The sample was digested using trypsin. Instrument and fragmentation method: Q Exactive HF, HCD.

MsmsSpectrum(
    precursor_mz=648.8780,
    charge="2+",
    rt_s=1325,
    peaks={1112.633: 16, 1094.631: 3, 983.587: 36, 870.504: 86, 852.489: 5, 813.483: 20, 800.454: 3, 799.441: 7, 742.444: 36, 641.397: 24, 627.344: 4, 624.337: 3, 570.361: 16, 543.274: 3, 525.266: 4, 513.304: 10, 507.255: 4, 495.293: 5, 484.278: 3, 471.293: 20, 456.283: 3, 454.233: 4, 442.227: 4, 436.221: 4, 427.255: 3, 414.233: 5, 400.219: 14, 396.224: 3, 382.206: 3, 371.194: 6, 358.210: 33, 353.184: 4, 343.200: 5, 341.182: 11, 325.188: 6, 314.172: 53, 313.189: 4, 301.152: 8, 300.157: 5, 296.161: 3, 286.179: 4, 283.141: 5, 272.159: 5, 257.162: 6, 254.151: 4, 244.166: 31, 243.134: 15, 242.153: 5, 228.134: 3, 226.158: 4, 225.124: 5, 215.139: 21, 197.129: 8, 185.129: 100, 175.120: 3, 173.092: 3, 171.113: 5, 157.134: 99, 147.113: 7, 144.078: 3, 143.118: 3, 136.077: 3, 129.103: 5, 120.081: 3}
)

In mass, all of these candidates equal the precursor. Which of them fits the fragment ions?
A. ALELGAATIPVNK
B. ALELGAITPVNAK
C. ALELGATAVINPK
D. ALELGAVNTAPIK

C: ALELGATAVINPK.

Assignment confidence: very high
Identified fragments:
- 129.103: y1-H2O
- 143.118: int(LG-CO)
- 147.113: y1
- 157.134: a2
- 171.113: int(LG)
- 173.092: int(AT)
- 185.129: b2
- 215.139: int(LE-CO)
- 225.124: int(LE-H2O)
- 228.134: int(IN)
- 243.134: int(LE)
- 244.166: y2
- 254.151: int(TAV-H2O)
- 272.159: int(TAV)
- 286.179: a3
- 296.161: b3-H2O
- 300.157: int(ELG)
- 301.152: int(GATA)
- 314.172: b3
- 325.188: int(INP)
- 341.182: y3-NH3
- 343.200: int(LGAT)
- 358.210: y3
- 371.194: int(ELGA)
- 427.255: b4
- 456.283: a5
- 471.293: y4
- 484.278: b5
- 570.361: y5
- 641.397: y6
- 742.444: y7
- 813.483: y8
- 852.489: y9-H2O
- 870.504: y9
- 983.587: y10
- 1112.633: y11